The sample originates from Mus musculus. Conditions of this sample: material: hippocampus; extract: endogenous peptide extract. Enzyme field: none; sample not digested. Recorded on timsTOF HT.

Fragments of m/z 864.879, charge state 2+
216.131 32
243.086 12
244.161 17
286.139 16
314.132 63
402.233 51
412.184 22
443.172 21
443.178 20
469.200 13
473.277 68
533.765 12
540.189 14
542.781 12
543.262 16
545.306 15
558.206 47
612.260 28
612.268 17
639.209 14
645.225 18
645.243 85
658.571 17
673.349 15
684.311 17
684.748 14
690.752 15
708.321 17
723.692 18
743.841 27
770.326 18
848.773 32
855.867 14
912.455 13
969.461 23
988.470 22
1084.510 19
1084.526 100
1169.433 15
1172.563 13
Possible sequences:
1. (ac)-AEAEDSPGEQEAAASKP, probability 0.99
Chemical formula: C70H109N19O32; Monoisotopic mass: 1727.7486 Da; Explained intensity: 64%; Bond coverage: 9 of 16; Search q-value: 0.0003; Protein: Protein YIPF6 (Yipf6, Q8BR70); Location: 2-18; Protein's organism: Mus musculus; Precursor neutral mass: 1727.743 Da
Matched peaks: 244.161 [y2]; 286.139 [a3]; 314.132 [b3]; 402.233 [y4]; 412.184 [int. PGEQ]; 443.178 [b4]; 473.277 [y5]; 533.765 [y11-H2O(2+)]; 540.189 [b5-H2O]; 558.206 [b5]; 612.260 [int. PGEQEA]; 645.243 [b6]; 673.349 [y7]; 708.321 [y14(2+)]; 743.841 [y15(2+)]; 855.867 [parent-H2O(2+)]; 912.455 [y9-H2O]; 969.461 [y10-H2O]; 1084.526 [y11]